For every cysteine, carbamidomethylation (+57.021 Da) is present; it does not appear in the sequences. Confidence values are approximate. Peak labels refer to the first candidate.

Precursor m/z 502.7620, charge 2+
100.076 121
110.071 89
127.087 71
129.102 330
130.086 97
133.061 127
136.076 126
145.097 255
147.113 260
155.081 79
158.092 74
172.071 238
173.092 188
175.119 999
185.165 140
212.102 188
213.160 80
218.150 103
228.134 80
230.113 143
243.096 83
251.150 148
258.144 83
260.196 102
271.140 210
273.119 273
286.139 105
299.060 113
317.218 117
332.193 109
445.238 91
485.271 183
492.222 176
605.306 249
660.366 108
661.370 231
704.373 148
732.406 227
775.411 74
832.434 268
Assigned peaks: 129.102: y1-H2O; 130.086: y1-NH3; 145.097: a2; 147.113: y1; 155.081: b2-H2O; 173.092: b2; 212.102: b3-H2O; 228.134: GAV internal; 230.113: b3; 258.144: y2-NH3; 332.193: y3; 492.222: y4; 605.306: y5; 704.373: y6; 775.411: y7; 832.434: y8
Assignment: ATGAVLCGQK
ID confidence: very strong, 99%
Elemental formula: C41H73N13O14S | Calculated monoisotopic mass: 1003.5121 Da | Share of listed intensity explained: 40% | Cleavages seen: 7 of 9 | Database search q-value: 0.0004 | From protein: F9L1.8 protein (FNRL, Q9XI55) | Stretches of unproven order: A1-T2, G8-Q9

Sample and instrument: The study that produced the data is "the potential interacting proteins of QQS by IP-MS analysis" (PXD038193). The origin of the sample is Arabidopsis thaliana. Experimental condition: material: anthers; time: flower stage 12-15; genotype: wild type; extract: anti-FLAG immunoprecipitation. The digest was prepared with trypsin. Instrument: LTQ; fragmentation: HCD.